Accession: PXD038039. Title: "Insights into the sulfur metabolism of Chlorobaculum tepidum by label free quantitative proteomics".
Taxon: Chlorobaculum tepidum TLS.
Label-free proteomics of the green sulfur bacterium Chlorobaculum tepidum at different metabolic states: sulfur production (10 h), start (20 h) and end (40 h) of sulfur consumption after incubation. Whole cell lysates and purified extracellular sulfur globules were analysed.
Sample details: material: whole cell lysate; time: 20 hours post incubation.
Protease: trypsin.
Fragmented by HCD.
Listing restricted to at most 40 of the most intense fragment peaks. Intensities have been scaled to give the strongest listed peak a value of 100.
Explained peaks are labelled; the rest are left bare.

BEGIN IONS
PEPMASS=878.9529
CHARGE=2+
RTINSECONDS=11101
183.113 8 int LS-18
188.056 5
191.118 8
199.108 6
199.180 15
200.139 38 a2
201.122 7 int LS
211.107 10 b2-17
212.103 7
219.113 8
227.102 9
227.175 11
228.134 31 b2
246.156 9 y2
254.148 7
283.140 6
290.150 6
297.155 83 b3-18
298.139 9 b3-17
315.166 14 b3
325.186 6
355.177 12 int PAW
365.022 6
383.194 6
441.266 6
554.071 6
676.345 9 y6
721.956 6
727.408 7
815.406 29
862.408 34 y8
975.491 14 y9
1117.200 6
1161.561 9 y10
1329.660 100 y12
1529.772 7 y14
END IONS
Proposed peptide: NLSIPAWLGEVMAEAR (prob. 99%)
Elemental formula: C78H125N21O23S
Mass error: -3.7 ppm
Share of listed intensity explained: 70%
Backbone bonds with an ion: 8 of 15
Source protein: DUF452 family protein (CT0050, Q8KGB8)
Position in protein: 45-60
Organism: Chlorobaculum tepidum
Order not fixed by the main ion series: N1-L2, P5-A6, G9-E10, V11-E14, A15-R16